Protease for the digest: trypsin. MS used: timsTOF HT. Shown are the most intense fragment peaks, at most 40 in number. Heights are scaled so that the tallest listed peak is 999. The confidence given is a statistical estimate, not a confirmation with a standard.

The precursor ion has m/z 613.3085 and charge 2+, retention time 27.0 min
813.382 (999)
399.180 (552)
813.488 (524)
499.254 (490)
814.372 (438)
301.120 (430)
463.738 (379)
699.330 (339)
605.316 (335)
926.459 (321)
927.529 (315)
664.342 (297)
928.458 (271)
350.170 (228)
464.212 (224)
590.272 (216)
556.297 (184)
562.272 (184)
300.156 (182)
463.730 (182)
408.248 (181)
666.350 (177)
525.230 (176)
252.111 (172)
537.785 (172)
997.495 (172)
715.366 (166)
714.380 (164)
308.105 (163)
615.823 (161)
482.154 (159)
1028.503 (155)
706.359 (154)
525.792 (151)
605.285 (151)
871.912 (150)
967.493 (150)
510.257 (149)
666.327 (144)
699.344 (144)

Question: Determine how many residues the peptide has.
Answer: The peptide is 10 residues long.

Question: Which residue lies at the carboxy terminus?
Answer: That is arginine (R).

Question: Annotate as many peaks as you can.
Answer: 562.27: y4 | 699.33: y5 | 350.17: y5++ | 813.38: y6 | 926.46: y7 | 463.74: y7++ | 997.50: y8 | 499.25: y8++ | 300.16: b3 | 664.34: b6 | 510.26: b5-NH3

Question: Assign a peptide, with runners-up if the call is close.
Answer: DLAINHVC(+57.02)QR
P(correct): 99%

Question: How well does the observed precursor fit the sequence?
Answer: m/z calculated: 613.3089. Resulting error: -0.7 ppm.